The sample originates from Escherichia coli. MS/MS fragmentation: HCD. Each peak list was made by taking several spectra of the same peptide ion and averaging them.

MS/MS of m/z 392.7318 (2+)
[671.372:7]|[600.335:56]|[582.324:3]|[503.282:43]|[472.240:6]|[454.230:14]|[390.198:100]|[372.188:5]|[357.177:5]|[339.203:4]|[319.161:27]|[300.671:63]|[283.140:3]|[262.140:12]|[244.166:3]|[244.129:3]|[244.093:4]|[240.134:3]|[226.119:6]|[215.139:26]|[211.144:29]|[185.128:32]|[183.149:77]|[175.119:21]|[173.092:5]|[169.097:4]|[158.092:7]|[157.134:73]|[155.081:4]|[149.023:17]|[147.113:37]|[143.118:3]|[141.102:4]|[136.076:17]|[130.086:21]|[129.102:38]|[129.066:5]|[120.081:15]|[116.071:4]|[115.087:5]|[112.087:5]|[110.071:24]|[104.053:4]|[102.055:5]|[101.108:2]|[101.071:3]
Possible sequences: {"LAPIAGDK": "near certain, 99%"}
Explained intensity: 78%; Cleavages seen: 7 of 7; Residues whose order the peaks leave open: none
Labelled peaks:
[671.372:7] <y7>|[600.335:56] <y6>|[582.324:3] <y6-H2O>|[503.282:43] <y5>|[472.240:6] <n/a>|[454.230:14] <int. PIAGD>|[390.198:100] <y4>|[372.188:5] <y4-H2O>|[357.177:5] <int. IAGD>|[339.203:4] <int. PIAG>|[319.161:27] <y3>|[300.671:63] <y6^2+>|[283.140:3] <n/a>|[262.140:12] <y2>|[244.166:3] <n/a>|[244.129:3] <y2-H2O>|[244.093:4] <int. AGD>|[240.134:3] <n/a>|[226.119:6] <n/a>|[215.139:26] <n/a>|[211.144:29] <int. PI>|[185.128:32] <b2>|[183.149:77] <int. PI-CO>|[175.119:21] <n/a>|[173.092:5] <n/a>|[169.097:4] <int. AP>|[158.092:7] <n/a>|[157.134:73] <a2>|[155.081:4] <n/a>|[149.023:17] <n/a>|[147.113:37] <y1>|[143.118:3] <n/a>|[141.102:4] <int. AP-CO>|[136.076:17] <n/a>|[130.086:21] <y1-NH3>|[129.102:38] <y1-H2O>|[129.066:5] <int. AG>|[120.081:15] <n/a>|[116.071:4] <n/a>|[115.087:5] <n/a>|[112.087:5] <n/a>|[110.071:24] <n/a>|[104.053:4] <n/a>|[102.055:5] <n/a>|[101.108:2] <imm K>|[101.071:3] <int. AG-CO>